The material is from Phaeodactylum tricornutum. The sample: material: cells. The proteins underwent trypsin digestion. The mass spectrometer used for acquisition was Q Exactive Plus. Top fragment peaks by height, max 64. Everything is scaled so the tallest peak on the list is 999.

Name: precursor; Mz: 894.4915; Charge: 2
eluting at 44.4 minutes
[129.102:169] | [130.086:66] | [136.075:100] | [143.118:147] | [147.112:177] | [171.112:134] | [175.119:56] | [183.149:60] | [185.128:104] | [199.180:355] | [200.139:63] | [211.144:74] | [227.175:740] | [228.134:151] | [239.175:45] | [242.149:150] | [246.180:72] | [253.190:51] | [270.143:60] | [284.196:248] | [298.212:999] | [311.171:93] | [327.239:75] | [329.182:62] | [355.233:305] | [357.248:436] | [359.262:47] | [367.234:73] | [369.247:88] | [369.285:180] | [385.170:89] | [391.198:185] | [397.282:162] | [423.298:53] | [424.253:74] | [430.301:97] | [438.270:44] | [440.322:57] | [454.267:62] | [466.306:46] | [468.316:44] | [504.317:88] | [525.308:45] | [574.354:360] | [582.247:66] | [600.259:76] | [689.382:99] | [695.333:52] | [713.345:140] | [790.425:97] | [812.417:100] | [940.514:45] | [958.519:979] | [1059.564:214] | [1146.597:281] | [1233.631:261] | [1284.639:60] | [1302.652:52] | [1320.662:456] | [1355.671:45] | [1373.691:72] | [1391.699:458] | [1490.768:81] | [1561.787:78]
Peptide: ILAVASSSTPATDGSALVK (0.99)
Formula: C77H134N20O28
Calculated monoisotopic mass: 1786.9676 Da
Cleavages seen: 15 of 18
Stretches of unproven order: P10-A11, G14-S15
Matched peaks:
* 147.112 = y1+
* 246.180 = y2+
* 359.262 = y3+
* 430.301 = y4+
* 574.354 = y6+
* 689.382 = y7+
* 790.425 = y8+
* 958.519 = y10+
* 1059.564 = y11+
* 1146.597 = y12+
* 1233.631 = y13+
* 1320.662 = y14+
* 1391.699 = y15+
* 1490.768 = y16+
* 227.175 = b2+
* 298.212 = b3+
* 397.282 = b4+
* 468.316 = b5+
* 129.102 = y1-H2O+
* 130.086 = y1-NH3+
* 940.514 = y10-H2O+
* 1302.652 = y14-H2O+
* 1373.691 = y15-H2O+
* 199.180 = a2+
* 369.285 = a4+
* 440.322 = a5+
* 143.118 = int(AV-CO)
* 171.112 = int(AV)
* 185.128 = int(LA)
* 242.149 = int(AVA)
* 270.143 = int(TPA)
* 284.196 = int(LAV)
* 329.182 = int(AVAS)
* 355.233 = int(LAVA)
* 385.170 = int(PATD)